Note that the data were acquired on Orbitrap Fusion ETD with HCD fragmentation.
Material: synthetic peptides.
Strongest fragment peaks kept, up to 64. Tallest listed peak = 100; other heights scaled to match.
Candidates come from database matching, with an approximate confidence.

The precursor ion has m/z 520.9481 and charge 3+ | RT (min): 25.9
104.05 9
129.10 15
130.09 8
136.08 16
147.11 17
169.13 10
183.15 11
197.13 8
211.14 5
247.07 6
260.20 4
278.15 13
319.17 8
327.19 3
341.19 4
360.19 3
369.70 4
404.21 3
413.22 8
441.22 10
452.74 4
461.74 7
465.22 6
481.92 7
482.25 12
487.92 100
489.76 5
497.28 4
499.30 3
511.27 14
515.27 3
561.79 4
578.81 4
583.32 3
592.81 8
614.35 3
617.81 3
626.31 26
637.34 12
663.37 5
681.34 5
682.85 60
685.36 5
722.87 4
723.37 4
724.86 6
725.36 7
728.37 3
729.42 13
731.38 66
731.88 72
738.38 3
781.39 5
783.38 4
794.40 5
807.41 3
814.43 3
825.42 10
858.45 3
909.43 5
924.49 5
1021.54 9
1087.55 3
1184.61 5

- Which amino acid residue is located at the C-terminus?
  K, lysine.

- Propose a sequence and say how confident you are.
  VPLERNAGSPVYMK
ID confidence: very high, 99%

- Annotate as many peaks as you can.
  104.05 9 imm(M)
129.10 15 y1-H2O+
130.09 8 y1-NH3+
136.08 16 imm(Y)
147.11 17 y1+
169.13 10 a2+
183.15 11 int. PL-CO
197.13 8 b2+
211.14 5 int. PL
247.07 6 n/a
260.20 4 n/a
278.15 13 y2+
319.17 8 y5++
327.19 3 n/a
341.19 4 int. GSPV
360.19 3 int. PVY
369.70 4 n/a
404.21 3 n/a
413.22 8 n/a
441.22 10 y3+
452.74 4 n/a
461.74 7 n/a
465.22 6 n/a
481.92 7 n/a
482.25 12 n/a
487.92 100 y13+++
489.76 5 n/a
497.28 4 n/a
499.30 3 n/a
511.27 14 b10++
515.27 3 precursor-NH3+++
561.79 4 y10++
578.81 4 n/a
583.32 3 n/a
592.81 8 n/a
614.35 3 n/a
617.81 3 n/a
626.31 26 y11++
637.34 12 y5+
663.37 5 n/a
681.34 5 n/a
682.85 60 y12++
685.36 5 n/a
722.87 4 y13-NH3++
723.37 4 y13-NH3++ M+1
724.86 6 n/a
725.36 7 n/a
728.37 3 n/a
729.42 13 n/a
731.38 66 y13++
731.88 72 y13++ M+1
738.38 3 n/a
781.39 5 y7+
783.38 4 n/a
794.40 5 n/a
807.41 3 n/a
814.43 3 n/a
825.42 10 n/a
858.45 3 n/a
909.43 5 n/a
924.49 5 b9+
1021.54 9 b10+
1087.55 3 n/a
1184.61 5 n/a